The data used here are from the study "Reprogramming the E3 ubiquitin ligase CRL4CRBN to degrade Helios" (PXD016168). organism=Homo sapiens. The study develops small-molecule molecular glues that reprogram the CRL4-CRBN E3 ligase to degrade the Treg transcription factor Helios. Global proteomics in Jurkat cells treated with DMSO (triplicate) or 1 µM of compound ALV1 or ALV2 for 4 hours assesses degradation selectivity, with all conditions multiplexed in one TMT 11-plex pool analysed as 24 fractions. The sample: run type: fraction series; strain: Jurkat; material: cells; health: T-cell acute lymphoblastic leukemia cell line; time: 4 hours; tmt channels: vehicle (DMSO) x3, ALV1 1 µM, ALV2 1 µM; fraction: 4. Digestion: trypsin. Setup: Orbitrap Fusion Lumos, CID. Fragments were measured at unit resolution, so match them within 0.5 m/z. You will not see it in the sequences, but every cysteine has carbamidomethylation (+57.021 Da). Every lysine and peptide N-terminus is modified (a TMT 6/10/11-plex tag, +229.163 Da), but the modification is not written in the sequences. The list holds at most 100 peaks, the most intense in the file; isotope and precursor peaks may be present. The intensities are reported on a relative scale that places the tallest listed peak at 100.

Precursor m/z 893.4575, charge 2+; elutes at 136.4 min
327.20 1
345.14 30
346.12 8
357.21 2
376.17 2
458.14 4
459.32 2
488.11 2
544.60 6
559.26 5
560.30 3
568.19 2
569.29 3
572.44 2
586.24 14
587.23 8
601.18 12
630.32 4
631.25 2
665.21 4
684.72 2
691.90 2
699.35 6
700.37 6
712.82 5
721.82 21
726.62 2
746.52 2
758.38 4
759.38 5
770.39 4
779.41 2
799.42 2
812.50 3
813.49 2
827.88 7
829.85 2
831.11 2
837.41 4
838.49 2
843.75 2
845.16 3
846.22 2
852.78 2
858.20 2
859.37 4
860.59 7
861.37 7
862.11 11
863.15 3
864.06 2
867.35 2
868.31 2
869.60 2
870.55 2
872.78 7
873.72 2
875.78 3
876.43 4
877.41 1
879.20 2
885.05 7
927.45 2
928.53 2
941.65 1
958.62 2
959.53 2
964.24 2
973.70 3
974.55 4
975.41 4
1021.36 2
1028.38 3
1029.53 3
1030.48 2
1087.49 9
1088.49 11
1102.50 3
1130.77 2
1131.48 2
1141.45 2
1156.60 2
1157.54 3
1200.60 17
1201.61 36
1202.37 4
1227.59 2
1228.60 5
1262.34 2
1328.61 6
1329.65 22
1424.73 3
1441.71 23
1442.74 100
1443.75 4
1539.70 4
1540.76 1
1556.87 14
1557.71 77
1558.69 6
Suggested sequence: DDVAQTDLLQIDPN, very high
Molecular formula: C73[13C]4H125N18[15N]O29 | Mass error: +0.5 ppm | Bond coverage: 9 of 13 | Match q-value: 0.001 | Protein: Amino acid transporter heavy chain SLC3A2 (SLC3A2, P08195) | Residues: 270-283 | Species: Homo sapiens | Order taken from the database: D1-V3, I11-D12, P13-N14
Ions assigned:
345.14: y3 or b1
458.14: y4
559.26: b3
569.29: y5-NH3
586.24: y5
630.32: b4
631.25: b4 M+1
699.35: y6
758.38: b5
812.50: y7
813.49: y7 M+1
859.37: b6
974.55: b7
1087.49: b8
1156.60: y10
1200.60: b9
1227.59: y11
1328.61: b10
1441.71: y13 or b11
1539.70: b12-NH3
1540.76: b12-NH3 M+1
1556.87: b12